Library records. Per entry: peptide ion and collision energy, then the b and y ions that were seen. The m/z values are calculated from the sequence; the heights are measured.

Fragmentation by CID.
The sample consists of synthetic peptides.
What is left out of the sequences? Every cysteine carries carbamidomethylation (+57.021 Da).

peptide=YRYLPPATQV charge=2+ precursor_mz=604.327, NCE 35
246.14 34 y2
320.17 21 b2
347.19 61 b5^2+
347.19 61 y3
395.72 12 b6^2+
418.23 7 y4
431.23 23 b7^2+
481.76 109 b8^2+
483.24 15 b3
515.28 64 y5
522.80 42 y9^2+
545.79 599 b9^2+
596.32 999 b4
612.34 722 y6
693.37 73 b5
725.42 7 y7
790.42 8 b6
861.46 150 b7
888.48 18 y8
962.51 135 b8
1044.58 4 y9
1090.57 10 b9

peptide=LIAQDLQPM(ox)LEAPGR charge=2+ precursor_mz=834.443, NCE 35
298.21 7 b3
329.19 197 y3
395.20 3 y7^2+
400.23 154 y4
426.27 18 b4
443.73 6 y8^2+
529.27 66 y5
541.30 52 b5
621.81 5 y11^2+
642.36 43 y6
654.38 132 b6
685.84 34 y12^2+
721.36 133 y13^2+
777.90 7 y14^2+
782.44 347 b7
789.39 10 y7
879.49 4 b8
886.45 999 y8
1014.50 233 y9
1026.53 26 b9
1127.59 91 y10
1139.61 54 b10
1242.61 78 y11
1268.66 143 b11
1339.69 263 b12
1370.67 12 y12
1436.75 5 b13
1441.71 25 y13
1493.77 11 b14

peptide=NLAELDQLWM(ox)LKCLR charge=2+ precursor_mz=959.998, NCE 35
288.20 38 y2
299.17 106 b3
428.21 191 b4
448.23 787 y3
541.30 126 b5
568.31 44 y8^2+
576.33 524 y4
632.34 214 y9^2+
656.33 291 b6
689.41 509 y5
736.38 27 b12^2+
746.39 375 y11^2+
784.38 238 b7
810.92 332 y12^2+
816.40 88 b13^2+
836.45 508 y6
846.43 699 y13^2+
897.47 445 b8
902.98 99 y14^2+
1022.53 999 y7
1083.55 236 b9
1135.61 408 y8
1230.58 152 b10
1263.67 997 y9
1343.67 271 b11
1378.70 495 y10
1471.76 134 b12
1491.78 194 y11
1620.82 123 y12
1631.79 77 b13
1691.86 69 y13
1744.88 149 b14
1804.94 2 y14

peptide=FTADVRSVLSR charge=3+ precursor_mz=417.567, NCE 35
131.58 1 y2^2+
237.66 1 y4^2+
249.12 362 b2
281.17 1 y5^2+
320.16 8 b3
345.68 9 b6^2+
359.22 14 y6^2+
375.24 60 y3
435.19 254 b4
438.73 19 b8^2+
474.30 10 y4
501.79 639 y9^2+
534.26 3 b5
538.79 2 b10^2+
552.31 999 y10^2+
561.34 50 y5
690.36 2 b6
717.44 1 y6
777.39 2 b7
876.46 1 b8
931.53 1 y8

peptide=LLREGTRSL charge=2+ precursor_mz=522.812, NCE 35
219.13 16 y2
227.18 25 b2
256.66 1 b4^2+
267.16 1 y5^2+
285.17 3 b5^2+
335.70 2 b6^2+
375.24 10 y3
383.28 44 b3
409.73 30 y7^2+
413.75 133 b7^2+
457.26 78 b8^2+
466.27 999 y8^2+
476.28 16 y4
512.32 32 b4
533.30 53 y5
569.34 7 b5
662.35 85 y6
670.39 19 b6
818.45 2 y7
826.49 4 b7
913.52 2 b8
931.53 1 y8

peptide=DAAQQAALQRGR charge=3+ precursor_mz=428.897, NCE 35
175.12 1 y1
187.07 123 b2
194.62 2 y3^2+
232.14 2 y2
258.11 61 b3
315.20 57 y5^2+
350.71 64 y6^2+
386.17 115 b4
386.23 115 y7^2+
388.24 2 y3
450.26 341 y8^2+
514.23 487 b5
514.29 487 y9^2+
516.30 2 y4
527.28 2 b10^2+
549.81 999 y10^2+
555.79 1 b11^2+
585.26 11 b6
585.33 11 y11^2+
656.30 7 b7
769.38 1 b8
771.46 1 y7
897.44 1 b9